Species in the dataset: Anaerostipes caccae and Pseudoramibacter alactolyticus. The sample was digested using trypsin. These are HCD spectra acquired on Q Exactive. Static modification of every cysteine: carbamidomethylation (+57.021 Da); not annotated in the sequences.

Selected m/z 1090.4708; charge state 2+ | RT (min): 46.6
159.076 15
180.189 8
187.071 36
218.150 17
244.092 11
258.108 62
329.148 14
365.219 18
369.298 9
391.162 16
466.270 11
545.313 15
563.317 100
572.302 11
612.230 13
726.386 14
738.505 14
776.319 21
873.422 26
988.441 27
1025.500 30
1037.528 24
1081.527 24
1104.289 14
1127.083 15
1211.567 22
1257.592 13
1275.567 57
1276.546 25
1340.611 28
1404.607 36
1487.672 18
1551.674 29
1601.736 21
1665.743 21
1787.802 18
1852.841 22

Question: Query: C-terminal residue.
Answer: K (lysine).

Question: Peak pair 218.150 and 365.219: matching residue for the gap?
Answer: The gap equals 147.069 and corresponds to phenylalanine (F), which has a residue mass of 147.068.

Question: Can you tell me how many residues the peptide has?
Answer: The peptide has 19 residues.

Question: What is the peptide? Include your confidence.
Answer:
#1 DAAAGENFEWTDM[+15.9949]YPTFAK	0.99

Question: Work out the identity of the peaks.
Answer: a2+ 159.076, b2+ 187.071, y2+ 218.150, EN internal 244.092, b3+ 258.108, b4+ 329.148, y3+ 365.219, ENF internal 391.162, y4+ 466.270, y5-H2O+ 545.313, y5+ 563.317, b7-NH3+ 612.230, y6+ 726.386, b8+ 776.319, y7+ 873.422, y8+ 988.441, y9-CH4SO+ 1025.500, y10-CH4SO+ 1211.567, y10+ 1275.567, y11-CH4SO+ 1340.611, y11+ 1404.607, y12+ 1551.674, y13-CH4SO+ 1601.736, y13+ 1665.743

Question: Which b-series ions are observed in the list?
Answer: b2, b3, b4 and b8.

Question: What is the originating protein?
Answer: Rubrerythrin (ANACAC_02855, B0MH93, Anaerostipes caccae), residues 77 to 95.